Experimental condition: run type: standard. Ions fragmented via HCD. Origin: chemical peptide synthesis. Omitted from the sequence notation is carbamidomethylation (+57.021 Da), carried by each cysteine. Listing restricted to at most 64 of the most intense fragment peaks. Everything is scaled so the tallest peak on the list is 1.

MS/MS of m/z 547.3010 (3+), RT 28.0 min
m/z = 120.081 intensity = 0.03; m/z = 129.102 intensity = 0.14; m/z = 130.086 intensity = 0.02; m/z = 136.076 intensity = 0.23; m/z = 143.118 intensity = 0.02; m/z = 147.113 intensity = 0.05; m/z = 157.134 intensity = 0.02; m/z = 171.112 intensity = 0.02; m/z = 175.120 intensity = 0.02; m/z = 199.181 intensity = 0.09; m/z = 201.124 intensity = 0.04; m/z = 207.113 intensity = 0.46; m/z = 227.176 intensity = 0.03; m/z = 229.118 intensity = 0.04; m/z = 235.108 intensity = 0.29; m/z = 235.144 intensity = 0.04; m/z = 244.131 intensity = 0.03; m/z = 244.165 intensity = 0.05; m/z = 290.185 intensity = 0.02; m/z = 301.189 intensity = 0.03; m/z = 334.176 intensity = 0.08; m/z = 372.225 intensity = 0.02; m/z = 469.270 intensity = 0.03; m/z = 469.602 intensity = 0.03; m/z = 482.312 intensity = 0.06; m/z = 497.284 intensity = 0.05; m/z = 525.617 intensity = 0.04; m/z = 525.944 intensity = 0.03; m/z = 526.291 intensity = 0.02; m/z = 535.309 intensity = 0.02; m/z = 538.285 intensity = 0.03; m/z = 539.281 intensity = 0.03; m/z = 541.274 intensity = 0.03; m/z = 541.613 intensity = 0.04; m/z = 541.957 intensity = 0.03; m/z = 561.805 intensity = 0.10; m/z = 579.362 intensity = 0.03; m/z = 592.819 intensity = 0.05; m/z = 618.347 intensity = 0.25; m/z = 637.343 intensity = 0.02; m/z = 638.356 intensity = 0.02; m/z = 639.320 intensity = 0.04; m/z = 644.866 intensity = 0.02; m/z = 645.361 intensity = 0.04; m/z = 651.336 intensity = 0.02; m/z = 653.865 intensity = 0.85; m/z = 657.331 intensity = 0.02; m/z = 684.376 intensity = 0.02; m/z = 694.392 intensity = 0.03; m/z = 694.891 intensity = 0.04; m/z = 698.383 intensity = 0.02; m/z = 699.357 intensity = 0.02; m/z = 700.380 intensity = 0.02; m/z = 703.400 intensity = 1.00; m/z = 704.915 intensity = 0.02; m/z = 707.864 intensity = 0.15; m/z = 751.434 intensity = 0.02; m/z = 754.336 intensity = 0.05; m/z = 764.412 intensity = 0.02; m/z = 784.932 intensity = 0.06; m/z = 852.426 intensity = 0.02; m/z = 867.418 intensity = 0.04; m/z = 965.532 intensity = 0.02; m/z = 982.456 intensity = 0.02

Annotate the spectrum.
129.102 y1-H2O; 130.086 y1-NH3; 136.076 Y immonium; 143.118 VA-CO internal; 147.113 y1; 171.112 VA internal; 201.124 SL internal; 207.113 a2; 235.108 b2; 244.165 y2; 301.189 y3; 334.176 b3; 372.225 y4; 469.270 y13 3+; 469.602 y13 3+ M+1; 497.284 y9 2+; 535.309 LRHQ internal; 561.805 y10 2+; 618.347 y11 2+; 637.343 y6; 644.866 y12-H2O 2+; 653.865 y12 2+; 694.392 y13-H2O 2+; 694.891 y13-NH3 2+; 703.400 y13 2+; 784.932 y14 2+

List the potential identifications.
AYVALESLRHQAGPK (99%)